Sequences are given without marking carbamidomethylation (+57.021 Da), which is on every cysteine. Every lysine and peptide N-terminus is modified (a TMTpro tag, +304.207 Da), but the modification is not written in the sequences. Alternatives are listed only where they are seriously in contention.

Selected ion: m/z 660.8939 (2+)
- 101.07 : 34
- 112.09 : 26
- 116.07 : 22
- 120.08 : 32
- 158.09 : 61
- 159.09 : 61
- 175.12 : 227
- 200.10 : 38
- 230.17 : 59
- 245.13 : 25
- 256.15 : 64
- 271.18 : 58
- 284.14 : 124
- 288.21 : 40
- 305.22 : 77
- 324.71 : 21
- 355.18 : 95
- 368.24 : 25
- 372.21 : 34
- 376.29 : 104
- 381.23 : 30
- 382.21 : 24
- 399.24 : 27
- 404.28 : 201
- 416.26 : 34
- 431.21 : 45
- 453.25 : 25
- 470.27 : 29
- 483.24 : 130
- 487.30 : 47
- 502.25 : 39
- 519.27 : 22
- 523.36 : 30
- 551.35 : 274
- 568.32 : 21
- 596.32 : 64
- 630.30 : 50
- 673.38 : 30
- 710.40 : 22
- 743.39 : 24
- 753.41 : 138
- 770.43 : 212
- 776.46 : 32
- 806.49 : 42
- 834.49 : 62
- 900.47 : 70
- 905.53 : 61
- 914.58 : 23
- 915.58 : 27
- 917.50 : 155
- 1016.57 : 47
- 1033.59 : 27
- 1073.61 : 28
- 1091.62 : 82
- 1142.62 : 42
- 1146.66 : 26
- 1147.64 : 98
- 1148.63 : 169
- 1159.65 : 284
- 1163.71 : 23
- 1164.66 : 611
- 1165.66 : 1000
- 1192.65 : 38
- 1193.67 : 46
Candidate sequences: {"VFPWAQIR": "99%"}
Mods: only the fixed ones
Chemical formula: C58[13C]7H98N14[15N]2O13
Precursor mass error: +4.4 ppm
Explained intensity: 45%
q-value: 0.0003
Protein match: Leucyl-cystinyl aminopeptidase (Lnpep, Q8C129)
Location: 160-167
Protein's organism: Mus musculus
Fragment annotation:
- 101.07 : 34 = Imm-Q
- 112.09 : 26 = Imm-R-NH3
- 116.07 : 22 = n/a
- 120.08 : 32 = Imm-F
- 158.09 : 61 = y1-NH3
- 159.09 : 61 = Imm-W
- 175.12 : 227 = y1
- 200.10 : 38 = n/a
- 230.17 : 59 = n/a
- 245.13 : 25 = n/a
- 256.15 : 64 = n/a
- 271.18 : 58 = y2-NH3
- 284.14 : 124 = n/a
- 288.21 : 40 = y2
- 305.22 : 77 = whole tag
- 324.71 : 21 = n/a
- 355.18 : 95 = int(PWA)
- 368.24 : 25 = n/a
- 372.21 : 34 = n/a
- 376.29 : 104 = a1
- 381.23 : 30 = n/a
- 382.21 : 24 = n/a
- 399.24 : 27 = y3-NH3
- 404.28 : 201 = b1
- 416.26 : 34 = y3
- 431.21 : 45 = int(FPW)
- 453.25 : 25 = n/a
- 470.27 : 29 = y4-NH3
- 483.24 : 130 = int(PWAQ)
- 487.30 : 47 = y4
- 502.25 : 39 = int(FPWA)
- 519.27 : 22 = n/a
- 523.36 : 30 = a2
- 551.35 : 274 = b2
- 568.32 : 21 = n/a
- 596.32 : 64 = int(PWAQI)
- 630.30 : 50 = n/a
- 673.38 : 30 = y5
- 710.40 : 22 = n/a
- 743.39 : 24 = n/a
- 753.41 : 138 = y6-NH3
- 770.43 : 212 = y6
- 776.46 : 32 = n/a
- 806.49 : 42 = a4
- 834.49 : 62 = b4
- 900.47 : 70 = y7-NH3
- 905.53 : 61 = b5
- 914.58 : 23 = n/a
- 915.58 : 27 = n/a
- 917.50 : 155 = y7
- 1016.57 : 47 = n/a
- 1033.59 : 27 = b6
- 1073.61 : 28 = n/a
- 1091.62 : 82 = n/a
- 1142.62 : 42 = n/a
- 1146.66 : 26 = b7
- 1147.64 : 98 = n/a
- 1148.63 : 169 = n/a
- 1159.65 : 284 = n/a
- 1163.71 : 23 = n/a
- 1164.66 : 611 = n/a
- 1165.66 : 1000 = n/a
- 1192.65 : 38 = n/a
- 1193.67 : 46 = n/a

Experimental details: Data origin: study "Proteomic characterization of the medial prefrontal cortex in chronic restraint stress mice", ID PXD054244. The sample under study is from Mus musculus. Sample conditions: material: medial prefrontal cortex. Enzyme used for proteolysis: trypsin. Recorded on Orbitrap Fusion Lumos.